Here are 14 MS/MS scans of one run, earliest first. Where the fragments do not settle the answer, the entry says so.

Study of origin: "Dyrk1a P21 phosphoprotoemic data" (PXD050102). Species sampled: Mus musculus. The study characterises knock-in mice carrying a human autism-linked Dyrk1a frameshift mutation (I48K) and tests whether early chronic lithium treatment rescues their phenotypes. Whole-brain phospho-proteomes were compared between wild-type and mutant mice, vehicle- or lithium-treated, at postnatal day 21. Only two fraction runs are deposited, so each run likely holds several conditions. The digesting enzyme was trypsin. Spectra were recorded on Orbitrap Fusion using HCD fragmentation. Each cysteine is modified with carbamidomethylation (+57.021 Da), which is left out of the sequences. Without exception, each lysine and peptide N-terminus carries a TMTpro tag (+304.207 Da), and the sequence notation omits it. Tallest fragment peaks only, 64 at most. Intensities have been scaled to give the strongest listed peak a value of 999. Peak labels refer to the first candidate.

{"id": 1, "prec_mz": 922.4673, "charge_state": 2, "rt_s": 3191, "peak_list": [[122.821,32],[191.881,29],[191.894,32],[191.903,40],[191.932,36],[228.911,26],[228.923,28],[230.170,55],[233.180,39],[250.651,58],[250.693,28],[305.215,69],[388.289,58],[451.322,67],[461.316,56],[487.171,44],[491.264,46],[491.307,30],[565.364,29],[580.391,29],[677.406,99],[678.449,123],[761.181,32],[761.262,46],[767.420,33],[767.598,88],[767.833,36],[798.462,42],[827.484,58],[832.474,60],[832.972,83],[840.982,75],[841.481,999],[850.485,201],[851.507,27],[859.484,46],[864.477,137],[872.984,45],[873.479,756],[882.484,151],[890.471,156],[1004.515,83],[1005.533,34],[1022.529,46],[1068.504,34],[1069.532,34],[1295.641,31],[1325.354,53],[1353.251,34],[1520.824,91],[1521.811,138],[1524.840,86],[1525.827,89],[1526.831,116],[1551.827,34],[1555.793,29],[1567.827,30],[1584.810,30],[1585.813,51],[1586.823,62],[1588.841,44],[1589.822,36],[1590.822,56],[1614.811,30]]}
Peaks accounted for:
  451.322 y1
  565.364 y2
  678.449 y3
  461.316 b1
  677.406 b3-H3PO4
  1068.504 b6-H3PO4
  1295.641 b8-H3PO4
  580.391 a2
  873.479 p-H3PO4 2+
  890.471 p-CH4SO 2+
  305.215 whole tag
Possible identities:
#1 RFS[Phospho]M[Oxidation]EDLNK (confidence 0.65)
Neutral mass: 1842.920 Da

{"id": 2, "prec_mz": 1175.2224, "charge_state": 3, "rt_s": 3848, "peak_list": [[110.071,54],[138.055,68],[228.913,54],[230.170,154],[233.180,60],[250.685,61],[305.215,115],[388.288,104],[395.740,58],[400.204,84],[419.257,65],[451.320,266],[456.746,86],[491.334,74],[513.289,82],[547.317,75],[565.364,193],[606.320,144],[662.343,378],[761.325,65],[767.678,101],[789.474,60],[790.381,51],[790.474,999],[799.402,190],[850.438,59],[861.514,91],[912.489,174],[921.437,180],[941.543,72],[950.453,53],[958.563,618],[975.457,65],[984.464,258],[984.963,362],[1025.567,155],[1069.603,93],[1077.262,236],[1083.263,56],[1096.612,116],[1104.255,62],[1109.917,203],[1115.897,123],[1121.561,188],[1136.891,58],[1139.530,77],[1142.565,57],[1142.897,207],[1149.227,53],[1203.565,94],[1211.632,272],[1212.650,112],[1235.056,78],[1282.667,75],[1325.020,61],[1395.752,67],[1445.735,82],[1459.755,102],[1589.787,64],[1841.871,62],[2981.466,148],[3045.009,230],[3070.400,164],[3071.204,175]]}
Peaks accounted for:
  451.320 y1
  565.364 y2
  984.464 b14 2+
  606.320 b3-H2O
  975.457 b14-H2O 2+
  110.071 Imm-H
  305.215 whole tag
  984.963 b14 2+ 13C
Possible identities:
#1 DGFFLSDNQHTCIQRPEGM[Oxidation]NCMNK (confidence 0.35)
#2 DGFFLSDNQHTCIQRPEGMNCM[Oxidation]NK (confidence 0.25)
The fragments leave the site open.
Neutral mass: 3522.645 Da

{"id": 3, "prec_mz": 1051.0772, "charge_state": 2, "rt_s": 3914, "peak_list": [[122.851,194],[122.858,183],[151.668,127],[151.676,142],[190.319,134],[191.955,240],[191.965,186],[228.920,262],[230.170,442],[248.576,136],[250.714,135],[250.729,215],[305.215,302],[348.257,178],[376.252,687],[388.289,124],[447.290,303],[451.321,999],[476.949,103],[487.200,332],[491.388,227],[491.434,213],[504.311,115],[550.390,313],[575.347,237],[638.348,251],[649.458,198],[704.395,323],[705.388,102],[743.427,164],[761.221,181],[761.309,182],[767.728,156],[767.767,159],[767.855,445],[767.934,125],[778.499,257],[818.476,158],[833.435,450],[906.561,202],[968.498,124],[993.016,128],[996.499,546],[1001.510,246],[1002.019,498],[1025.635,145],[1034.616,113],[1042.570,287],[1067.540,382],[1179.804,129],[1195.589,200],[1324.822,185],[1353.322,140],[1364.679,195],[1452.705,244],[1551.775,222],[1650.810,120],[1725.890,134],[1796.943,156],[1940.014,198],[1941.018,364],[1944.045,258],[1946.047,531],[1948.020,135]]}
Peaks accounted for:
  451.321 y1
  550.390 y2
  649.458 y3
  778.499 y4
  906.561 y5
  1034.616 y6
  1725.890 y13
  376.252 b1
  447.290 b2
  504.311 b3
  575.347 b4
  704.395 b5
  833.435 b6
  996.499 b7
  1067.540 b8
  1195.589 b9
  1452.705 b11
  1551.775 b12
  1650.810 b13
  348.257 a1
  968.498 a7
  1042.570 p-NH3 2+
  305.215 whole tag
Possible identities:
#1 AAGAEEYAQQEVVK (confidence 0.99)
Neutral mass: 2100.140 Da

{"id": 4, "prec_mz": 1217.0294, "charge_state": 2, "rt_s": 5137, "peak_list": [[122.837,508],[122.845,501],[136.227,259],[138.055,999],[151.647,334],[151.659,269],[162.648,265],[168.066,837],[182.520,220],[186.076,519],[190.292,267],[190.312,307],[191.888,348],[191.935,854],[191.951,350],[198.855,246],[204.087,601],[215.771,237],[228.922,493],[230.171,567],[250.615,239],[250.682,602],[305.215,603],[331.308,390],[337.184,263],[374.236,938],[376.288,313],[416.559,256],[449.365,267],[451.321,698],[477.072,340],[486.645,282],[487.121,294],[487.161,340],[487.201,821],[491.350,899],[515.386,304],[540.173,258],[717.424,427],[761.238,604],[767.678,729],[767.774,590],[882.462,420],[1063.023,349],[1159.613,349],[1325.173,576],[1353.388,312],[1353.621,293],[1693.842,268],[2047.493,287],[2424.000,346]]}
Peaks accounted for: -
Possible identities: no reliable match
Neutral mass: 2432.044 Da

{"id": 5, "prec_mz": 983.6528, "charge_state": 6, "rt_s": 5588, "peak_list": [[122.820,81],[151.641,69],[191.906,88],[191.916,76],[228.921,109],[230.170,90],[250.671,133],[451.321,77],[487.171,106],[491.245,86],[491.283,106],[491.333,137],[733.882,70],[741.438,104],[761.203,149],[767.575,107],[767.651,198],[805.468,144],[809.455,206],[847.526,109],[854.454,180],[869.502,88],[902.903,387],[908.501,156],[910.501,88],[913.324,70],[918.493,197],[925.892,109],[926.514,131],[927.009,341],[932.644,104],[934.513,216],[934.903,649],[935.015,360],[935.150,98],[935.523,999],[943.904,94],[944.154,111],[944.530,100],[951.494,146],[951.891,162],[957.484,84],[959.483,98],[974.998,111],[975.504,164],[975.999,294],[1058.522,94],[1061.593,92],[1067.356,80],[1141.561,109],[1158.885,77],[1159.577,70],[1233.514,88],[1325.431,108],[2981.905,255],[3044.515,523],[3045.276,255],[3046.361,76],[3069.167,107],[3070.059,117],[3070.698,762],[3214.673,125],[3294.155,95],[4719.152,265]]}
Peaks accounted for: -
Possible identities: not identified
Neutral mass: 5895.873 Da

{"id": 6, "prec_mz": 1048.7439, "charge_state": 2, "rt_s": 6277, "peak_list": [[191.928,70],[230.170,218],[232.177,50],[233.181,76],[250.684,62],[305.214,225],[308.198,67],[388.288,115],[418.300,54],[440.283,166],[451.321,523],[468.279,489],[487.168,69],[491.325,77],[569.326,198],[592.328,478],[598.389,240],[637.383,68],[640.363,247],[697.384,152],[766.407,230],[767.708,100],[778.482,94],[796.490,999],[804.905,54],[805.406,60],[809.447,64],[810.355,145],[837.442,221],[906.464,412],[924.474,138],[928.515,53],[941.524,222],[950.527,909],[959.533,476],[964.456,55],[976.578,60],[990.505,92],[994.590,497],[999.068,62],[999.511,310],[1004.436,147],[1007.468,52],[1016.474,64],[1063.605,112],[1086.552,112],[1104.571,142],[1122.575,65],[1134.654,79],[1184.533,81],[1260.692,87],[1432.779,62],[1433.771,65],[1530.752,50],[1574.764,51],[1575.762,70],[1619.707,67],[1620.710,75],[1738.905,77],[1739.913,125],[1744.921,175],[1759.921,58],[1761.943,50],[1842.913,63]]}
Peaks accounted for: -
Possible identities: unassigned
Neutral mass: 2095.473 Da

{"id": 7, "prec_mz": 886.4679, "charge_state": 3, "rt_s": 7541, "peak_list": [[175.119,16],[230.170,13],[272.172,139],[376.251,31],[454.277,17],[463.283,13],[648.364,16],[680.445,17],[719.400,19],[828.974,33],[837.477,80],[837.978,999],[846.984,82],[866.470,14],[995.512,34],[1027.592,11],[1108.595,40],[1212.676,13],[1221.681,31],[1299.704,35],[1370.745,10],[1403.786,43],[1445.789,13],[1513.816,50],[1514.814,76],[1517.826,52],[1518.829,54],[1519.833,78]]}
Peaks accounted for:
  175.119 y1
  272.172 y2
  376.251 b1
  463.283 b2
  1513.816 y14-H2O
  995.512 b6-H2O
  1108.595 b7-H2O
  1514.814 y14-H2O 13C
Possible identities:
#1 ASCFSRLEGPGLRDHTLSPPR (confidence 0.60)
Neutral mass: 2656.382 Da

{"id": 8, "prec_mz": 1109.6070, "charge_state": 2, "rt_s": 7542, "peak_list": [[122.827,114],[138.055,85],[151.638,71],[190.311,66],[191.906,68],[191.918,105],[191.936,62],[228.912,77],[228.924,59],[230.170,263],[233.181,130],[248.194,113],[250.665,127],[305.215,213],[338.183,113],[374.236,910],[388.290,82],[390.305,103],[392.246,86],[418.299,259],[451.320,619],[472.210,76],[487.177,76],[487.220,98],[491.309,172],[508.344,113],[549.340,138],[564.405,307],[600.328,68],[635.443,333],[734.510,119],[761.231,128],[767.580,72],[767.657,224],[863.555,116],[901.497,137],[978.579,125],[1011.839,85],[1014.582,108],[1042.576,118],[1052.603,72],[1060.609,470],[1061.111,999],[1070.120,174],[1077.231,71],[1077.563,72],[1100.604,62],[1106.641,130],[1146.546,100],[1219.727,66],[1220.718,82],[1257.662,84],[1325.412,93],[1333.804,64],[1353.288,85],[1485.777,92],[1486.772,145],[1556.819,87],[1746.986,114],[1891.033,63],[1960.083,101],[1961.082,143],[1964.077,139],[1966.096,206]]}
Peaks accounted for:
  451.320 y1
  564.405 y2
  635.443 y3
  734.510 y4
  863.555 y5
  1746.986 y13
  472.210 b1
  1485.777 b11-H3PO4
  1556.819 b12-H3PO4
  1060.609 p-H3PO4 2+
  1100.604 p-H2O 2+
  305.215 whole tag
  1061.111 p-H3PO4 2+ 13C
  1486.772 b11-H3PO4 13C
Possible identities:
#1 S[Phospho]SVDRALNQEVALK (confidence 0.80)
#2 SS[Phospho]VDRALNQEVALK (confidence 0.05)
The fragments leave the site open.
Neutral mass: 2217.199 Da

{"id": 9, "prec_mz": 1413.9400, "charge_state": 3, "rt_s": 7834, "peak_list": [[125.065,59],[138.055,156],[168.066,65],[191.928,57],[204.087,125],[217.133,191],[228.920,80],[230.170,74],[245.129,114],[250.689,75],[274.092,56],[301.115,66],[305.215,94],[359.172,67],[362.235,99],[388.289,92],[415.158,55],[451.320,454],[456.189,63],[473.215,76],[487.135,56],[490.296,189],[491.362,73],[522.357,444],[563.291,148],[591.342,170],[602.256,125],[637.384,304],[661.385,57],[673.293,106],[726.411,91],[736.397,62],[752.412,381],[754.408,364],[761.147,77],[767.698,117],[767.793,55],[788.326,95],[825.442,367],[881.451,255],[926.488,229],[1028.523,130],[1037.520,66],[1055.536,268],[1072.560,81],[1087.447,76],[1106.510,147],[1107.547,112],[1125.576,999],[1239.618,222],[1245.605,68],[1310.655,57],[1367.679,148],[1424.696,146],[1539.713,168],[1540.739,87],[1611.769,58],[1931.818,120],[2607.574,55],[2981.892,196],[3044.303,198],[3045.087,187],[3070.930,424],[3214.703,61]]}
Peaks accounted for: -
Possible identities: unassigned
Neutral mass: 4238.798 Da

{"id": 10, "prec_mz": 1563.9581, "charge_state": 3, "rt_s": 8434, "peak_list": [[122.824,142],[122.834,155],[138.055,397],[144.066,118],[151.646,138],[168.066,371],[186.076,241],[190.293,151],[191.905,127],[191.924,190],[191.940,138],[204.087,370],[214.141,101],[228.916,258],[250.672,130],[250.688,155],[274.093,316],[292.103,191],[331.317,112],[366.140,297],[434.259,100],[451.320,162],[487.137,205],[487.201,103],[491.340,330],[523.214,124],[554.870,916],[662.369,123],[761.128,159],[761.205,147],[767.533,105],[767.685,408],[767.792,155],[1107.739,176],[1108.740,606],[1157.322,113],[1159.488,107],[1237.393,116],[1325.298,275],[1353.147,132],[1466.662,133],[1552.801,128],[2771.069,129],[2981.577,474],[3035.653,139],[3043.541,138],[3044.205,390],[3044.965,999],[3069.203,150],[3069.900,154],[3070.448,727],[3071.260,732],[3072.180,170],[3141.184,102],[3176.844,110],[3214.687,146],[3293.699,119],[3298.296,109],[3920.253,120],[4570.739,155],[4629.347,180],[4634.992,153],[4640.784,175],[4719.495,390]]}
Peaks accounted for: -
Possible identities: unassigned
Neutral mass: 4688.852 Da

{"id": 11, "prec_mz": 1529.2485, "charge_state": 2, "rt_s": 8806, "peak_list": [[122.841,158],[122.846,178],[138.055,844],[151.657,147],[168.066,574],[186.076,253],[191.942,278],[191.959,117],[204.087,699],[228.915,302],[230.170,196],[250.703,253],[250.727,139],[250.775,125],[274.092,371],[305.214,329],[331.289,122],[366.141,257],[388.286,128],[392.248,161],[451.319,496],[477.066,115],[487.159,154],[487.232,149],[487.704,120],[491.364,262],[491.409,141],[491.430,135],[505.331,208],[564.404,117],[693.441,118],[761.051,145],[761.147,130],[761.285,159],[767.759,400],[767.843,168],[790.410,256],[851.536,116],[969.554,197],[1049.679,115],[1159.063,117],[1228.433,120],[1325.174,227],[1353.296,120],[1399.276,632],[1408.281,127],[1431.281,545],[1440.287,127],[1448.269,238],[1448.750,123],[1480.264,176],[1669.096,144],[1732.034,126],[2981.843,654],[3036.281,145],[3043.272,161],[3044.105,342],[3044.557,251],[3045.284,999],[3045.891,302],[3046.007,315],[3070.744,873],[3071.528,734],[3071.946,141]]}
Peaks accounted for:
  451.319 y1
  564.404 y2
  693.441 y3
  969.554 y5
  392.248 b1
  505.331 b2
  1480.264 p-H3PO4 2+
  305.214 whole tag
Possible identities:
#1 SLM[Oxidation]S[Phospho]S[Phospho]PEDLTKDFEELK (confidence 0.60)
Neutral mass: 3056.482 Da

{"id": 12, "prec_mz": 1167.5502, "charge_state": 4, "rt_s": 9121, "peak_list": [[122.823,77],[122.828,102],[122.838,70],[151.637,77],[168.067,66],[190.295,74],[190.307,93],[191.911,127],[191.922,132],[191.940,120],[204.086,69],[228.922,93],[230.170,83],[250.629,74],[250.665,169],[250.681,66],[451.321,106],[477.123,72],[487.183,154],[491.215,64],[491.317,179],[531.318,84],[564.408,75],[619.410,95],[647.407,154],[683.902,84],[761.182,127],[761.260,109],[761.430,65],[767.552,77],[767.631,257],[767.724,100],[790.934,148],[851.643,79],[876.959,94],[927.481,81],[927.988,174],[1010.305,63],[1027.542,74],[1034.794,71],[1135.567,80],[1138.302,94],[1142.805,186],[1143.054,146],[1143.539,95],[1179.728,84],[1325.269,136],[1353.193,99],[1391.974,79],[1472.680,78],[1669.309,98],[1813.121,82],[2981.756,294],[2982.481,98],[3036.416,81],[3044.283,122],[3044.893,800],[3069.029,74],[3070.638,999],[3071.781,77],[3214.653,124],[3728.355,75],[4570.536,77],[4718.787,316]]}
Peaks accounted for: -
Possible identities: unidentified
Neutral mass: 4666.172 Da

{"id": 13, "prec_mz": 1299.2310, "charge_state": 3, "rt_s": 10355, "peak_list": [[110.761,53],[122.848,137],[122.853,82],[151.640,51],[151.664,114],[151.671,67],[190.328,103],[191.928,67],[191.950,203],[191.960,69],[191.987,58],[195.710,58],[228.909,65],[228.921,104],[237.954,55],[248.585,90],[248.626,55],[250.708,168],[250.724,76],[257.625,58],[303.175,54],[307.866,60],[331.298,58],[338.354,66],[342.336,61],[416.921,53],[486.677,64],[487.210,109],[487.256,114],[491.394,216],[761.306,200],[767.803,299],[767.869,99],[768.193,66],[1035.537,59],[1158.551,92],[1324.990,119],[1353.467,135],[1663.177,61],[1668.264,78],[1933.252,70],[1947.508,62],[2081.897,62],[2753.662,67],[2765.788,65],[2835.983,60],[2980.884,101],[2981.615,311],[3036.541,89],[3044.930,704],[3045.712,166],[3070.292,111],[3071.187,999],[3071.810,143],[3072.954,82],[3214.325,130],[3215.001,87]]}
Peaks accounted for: -
Possible identities: no confident match
Neutral mass: 3894.671 Da

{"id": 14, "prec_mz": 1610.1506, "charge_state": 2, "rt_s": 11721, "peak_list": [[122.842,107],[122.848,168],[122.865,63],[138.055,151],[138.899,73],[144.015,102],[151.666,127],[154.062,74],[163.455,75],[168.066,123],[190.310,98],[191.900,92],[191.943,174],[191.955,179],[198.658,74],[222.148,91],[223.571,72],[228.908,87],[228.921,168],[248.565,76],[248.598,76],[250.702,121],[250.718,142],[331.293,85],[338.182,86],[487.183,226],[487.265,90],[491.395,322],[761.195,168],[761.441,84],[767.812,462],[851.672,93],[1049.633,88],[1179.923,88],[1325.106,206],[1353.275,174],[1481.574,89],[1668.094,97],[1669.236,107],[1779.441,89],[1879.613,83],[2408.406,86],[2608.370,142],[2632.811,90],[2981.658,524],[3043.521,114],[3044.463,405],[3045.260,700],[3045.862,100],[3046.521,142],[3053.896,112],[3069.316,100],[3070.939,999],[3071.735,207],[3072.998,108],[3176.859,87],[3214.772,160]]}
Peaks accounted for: -
Possible identities: not identified
Neutral mass: 3218.287 Da